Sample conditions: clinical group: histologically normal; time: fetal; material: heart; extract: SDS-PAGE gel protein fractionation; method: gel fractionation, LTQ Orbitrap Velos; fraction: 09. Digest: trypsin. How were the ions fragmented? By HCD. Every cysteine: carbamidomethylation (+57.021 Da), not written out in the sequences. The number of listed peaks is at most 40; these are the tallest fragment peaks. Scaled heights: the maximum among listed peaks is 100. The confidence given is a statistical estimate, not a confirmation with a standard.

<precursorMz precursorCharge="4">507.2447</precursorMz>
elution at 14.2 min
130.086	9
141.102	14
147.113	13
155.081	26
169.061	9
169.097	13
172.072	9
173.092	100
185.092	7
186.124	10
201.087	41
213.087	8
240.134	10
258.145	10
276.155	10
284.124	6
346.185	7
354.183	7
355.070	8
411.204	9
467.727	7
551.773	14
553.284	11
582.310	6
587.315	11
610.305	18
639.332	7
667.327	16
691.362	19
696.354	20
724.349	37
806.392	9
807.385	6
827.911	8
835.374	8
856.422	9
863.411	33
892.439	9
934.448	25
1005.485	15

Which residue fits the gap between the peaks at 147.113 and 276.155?
The gap comes to 129.042. The residue that fits is glutamine (Q) with deamidation, residue mass 129.043.

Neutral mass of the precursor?
The neutral mass is 2024.950 Da, from (m/z − 1.00728) × 4.

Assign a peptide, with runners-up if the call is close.
AEGGGGGGRPGAPAAGDGKTEQ[+0.9840]K (confidence 0.99)

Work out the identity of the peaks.
- y1-17, 130.086
- internal-AP-28, 141.102
- y1, 147.113
- internal-PG, 155.081
- internal-AP, 169.097
- internal-GGG, 172.072
- a2, 173.092
- internal-GK, 186.124
- b2, 201.087
- internal-APA, 240.134
- y2-18, 258.145
- y2, 276.155
- y6(2+), 346.185
- y9(2+), 467.727
- y11(2+), 551.773
- y6, 691.362
- y7, 806.392
- y18(2+), 827.911
- b11-18, 835.374
- y19(2+), 856.422
- y8, 863.411
- y9, 934.448
- y10, 1005.485

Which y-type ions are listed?
y1, y2, y6, y7, y8, y9, y10, y11, y18 and y19.

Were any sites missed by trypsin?
Missed after K19; count 1.

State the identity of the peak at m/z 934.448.
The peak at m/z 934.448 belongs to y9, i.e. the last 9 residues (AGDGKTEQK), charge 1+.